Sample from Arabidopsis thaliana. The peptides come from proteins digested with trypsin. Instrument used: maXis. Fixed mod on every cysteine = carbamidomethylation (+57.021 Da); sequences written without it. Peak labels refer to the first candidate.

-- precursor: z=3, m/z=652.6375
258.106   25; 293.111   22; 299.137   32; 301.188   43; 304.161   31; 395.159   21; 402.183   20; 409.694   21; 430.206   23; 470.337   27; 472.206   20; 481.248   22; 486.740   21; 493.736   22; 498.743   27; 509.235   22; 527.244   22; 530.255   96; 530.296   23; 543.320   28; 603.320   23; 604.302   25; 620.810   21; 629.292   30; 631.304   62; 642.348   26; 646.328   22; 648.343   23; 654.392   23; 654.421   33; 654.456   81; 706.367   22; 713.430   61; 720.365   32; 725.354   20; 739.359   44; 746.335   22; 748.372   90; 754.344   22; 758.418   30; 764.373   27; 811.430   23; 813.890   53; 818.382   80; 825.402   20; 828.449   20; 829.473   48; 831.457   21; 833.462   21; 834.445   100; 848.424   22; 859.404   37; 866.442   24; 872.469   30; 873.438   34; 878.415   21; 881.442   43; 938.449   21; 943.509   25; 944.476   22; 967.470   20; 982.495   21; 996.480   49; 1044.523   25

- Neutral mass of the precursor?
  1954.891 Da, which is the difference m/z − 1.00728 multiplied by 3.

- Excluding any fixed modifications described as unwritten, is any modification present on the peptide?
  No reportable modification.

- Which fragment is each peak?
  304.16 = y2, 530.26 = y4, 631.30 = y5, 881.44 = y7, 996.48 = y8, 498.74 = y8++, 748.37 = y13++, 813.89 = y14++, 878.42 = y15++, 739.36 = y13-H2O++

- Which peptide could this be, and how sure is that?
  EAEMGTELVDHLTPEER (confident)